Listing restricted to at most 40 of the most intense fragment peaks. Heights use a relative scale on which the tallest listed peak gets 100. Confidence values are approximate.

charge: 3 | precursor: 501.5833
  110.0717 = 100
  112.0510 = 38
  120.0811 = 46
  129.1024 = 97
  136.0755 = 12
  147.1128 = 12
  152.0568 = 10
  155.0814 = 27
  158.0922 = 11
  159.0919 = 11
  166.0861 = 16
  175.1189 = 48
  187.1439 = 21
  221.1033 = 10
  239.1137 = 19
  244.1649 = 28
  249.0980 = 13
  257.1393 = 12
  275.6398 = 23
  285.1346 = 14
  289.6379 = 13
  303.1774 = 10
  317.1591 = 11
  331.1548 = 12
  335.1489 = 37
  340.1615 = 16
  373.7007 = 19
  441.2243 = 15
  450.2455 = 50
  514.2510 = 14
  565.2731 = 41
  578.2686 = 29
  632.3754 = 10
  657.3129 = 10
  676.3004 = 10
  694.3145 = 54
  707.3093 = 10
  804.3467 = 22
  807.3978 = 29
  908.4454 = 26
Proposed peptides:
1. [+43.0058]-KGQTHTLEDFQR, probability 99%
PTMs: carbamylation on the N-terminus
Calculated mass: 1501.7274 Da
Intensity explained: 53%
Species: Homo sapiens
Measured neutral mass: 1501.728 Da
Stretches of unproven order: K1-H5
Annotation: [(110.07, "Imm-H"), (120.08, "Imm-F"), (158.09, "y1-NH3"), (175.12, "y1"), (221.10, "internal TH-H2O"), (239.11, "internal TH"), (289.64, "b5-NH3^2+"), (303.18, "y2"), (340.16, "b3-NH3"), (450.25, "y3"), (514.25, "y8-H2O^2+"), (565.27, "y4"), (578.27, "b5-NH3"), (657.31, "y11-H2O^2+"), (676.30, "y5-H2O"), (694.31, "y5"), (807.40, "y6"), (908.45, "y7")]

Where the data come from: This one is from Homo sapiens. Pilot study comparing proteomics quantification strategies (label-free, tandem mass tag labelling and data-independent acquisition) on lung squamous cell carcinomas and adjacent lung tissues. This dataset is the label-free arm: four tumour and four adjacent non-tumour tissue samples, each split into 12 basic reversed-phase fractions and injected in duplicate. Experimental condition: material: lung tissue; clinical group: lung squamous cell carcinoma tumor; method: label-free LC-MS/MS, Q Exactive, basic reversed-phase fractionation; fraction: bRPLC fraction 05. Proteins were subjected to digestion with trypsin. Method used for fragmentation: HCD.